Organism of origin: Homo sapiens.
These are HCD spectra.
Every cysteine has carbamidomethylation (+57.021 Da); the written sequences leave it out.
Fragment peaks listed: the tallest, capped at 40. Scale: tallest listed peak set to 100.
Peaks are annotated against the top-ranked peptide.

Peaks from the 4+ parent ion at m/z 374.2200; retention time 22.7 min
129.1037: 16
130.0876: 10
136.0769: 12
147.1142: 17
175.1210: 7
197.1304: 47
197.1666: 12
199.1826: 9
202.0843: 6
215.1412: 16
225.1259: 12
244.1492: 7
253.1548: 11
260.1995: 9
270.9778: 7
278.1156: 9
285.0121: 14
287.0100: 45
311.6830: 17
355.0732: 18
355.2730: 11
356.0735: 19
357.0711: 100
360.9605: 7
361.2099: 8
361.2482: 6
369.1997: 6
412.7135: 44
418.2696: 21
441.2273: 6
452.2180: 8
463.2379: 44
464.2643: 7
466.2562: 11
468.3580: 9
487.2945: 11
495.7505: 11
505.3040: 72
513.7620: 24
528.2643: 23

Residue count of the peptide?
It contains 13 residues.

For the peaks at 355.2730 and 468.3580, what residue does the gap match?
The spacing of 113.0850 matches leucine or isoleucine (L/I), whose residue mass is 113.0841.

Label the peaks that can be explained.
175.1210 y1, 369.1997 y3, 466.2562 y4, 311.6830 y5++, 412.7135 y7++, 463.2379 y8++, 513.7620 y9++, 355.2730 b3, 468.3580 b4

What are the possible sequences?
- KILITTSDRPHGR (90%)

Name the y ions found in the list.
y1, y3, y4, y5, y7, y8 and y9.